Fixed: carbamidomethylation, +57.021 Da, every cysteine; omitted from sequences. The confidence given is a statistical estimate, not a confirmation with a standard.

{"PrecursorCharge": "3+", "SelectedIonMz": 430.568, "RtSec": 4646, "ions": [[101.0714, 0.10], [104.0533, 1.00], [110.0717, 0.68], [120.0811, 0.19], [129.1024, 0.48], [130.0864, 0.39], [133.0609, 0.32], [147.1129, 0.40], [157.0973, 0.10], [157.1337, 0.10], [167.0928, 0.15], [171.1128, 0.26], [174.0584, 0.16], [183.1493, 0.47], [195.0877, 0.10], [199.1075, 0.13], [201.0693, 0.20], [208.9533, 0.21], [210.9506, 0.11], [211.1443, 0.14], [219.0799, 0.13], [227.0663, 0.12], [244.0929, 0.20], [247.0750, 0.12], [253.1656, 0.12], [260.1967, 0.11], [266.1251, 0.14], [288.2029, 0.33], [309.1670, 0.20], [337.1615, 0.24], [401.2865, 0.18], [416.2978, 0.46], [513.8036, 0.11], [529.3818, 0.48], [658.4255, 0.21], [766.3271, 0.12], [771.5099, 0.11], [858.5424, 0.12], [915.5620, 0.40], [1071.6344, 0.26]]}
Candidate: MDQGSIERILK 0.99
Elemental formula: C54H96N16O18S | Theoretical neutral mass: 1288.6809 Da | Bond coverage: 8 of 10 | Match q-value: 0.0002 | Measured neutral mass: 1288.682 Da | Order taken from the database: M1-D2, R8-I9
Interpreted peaks: 147.11 y1 | 260.20 y2 | 529.38 y4 | 658.43 y5 | 771.51 y6 | 858.54 y7 | 915.56 y8 | 247.08 b2 | 129.10 y1-H2O | 130.09 y1-NH3 | 513.80 y9-NH3^2 | 219.08 a2 | 101.07 imm Q | 104.05 imm M

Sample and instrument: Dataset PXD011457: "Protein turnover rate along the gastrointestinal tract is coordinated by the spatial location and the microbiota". The sample material stems from Mus musculus. The study measures protein turnover and expression of intestinal epithelial cell proteins in mice by in vivo stable isotope labelling over time. Five intestinal segments are compared, and germ-free mice are compared with conventionally raised mice. Conditions of this sample: fraction: SAX fraction pH 11. The digesting enzyme was trypsin. Ion dissociation was performed by HCD.